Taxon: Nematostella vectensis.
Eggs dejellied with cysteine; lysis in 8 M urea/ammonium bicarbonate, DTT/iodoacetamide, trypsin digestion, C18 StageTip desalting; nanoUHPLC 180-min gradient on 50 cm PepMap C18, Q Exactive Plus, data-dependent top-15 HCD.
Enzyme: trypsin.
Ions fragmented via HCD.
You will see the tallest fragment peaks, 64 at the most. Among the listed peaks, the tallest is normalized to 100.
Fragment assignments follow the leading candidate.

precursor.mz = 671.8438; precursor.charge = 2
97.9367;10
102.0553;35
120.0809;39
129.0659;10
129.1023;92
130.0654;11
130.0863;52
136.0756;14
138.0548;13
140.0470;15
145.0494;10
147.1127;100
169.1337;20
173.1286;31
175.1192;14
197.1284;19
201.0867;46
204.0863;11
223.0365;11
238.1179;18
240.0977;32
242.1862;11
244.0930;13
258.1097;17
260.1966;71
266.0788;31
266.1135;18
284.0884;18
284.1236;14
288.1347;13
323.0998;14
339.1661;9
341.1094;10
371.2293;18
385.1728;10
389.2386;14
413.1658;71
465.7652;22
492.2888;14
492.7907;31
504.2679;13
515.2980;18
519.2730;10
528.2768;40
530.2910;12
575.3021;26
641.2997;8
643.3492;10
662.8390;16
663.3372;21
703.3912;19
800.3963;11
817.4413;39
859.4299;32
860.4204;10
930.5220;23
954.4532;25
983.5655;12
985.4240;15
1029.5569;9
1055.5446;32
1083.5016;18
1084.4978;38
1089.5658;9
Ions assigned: y1 at 147.1127, y1-H2O at 129.1023, y2 at 260.1966, b4 at 413.1658, y1-NH3 at 130.0863, y7 at 817.4413, E immonium at 102.0553, y5 at 575.3021, b9 at 954.4532, y8 at 930.5220, y8²⁺ at 465.7652, precursor-NH3²⁺ at 663.3372, y6 at 703.3912, b3-H2O at 266.1135, y3-H2O at 371.2293, b10 at 1083.5016, precursor-H2O²⁺ at 662.8390, y3 at 389.2386, b3 at 284.1236, y4 at 504.2679, y9²⁺ at 530.2910, y2-H2O at 242.1862, a4 at 385.1728
Proposed sequence: [Gln->pyro-Glu]-QTAELNKADELK, secure
Mods: cyclisation to pyroglutamate on the N-terminus; Molecular formula: C57H95N15O22; Explained intensity: 50%; Protein match: Large ribosomal subunit protein uL13 (NEMVEDRAFT_v1g188032, A7SBZ8); Protein positions: 179-190; Precursor neutral mass: 1341.673 Da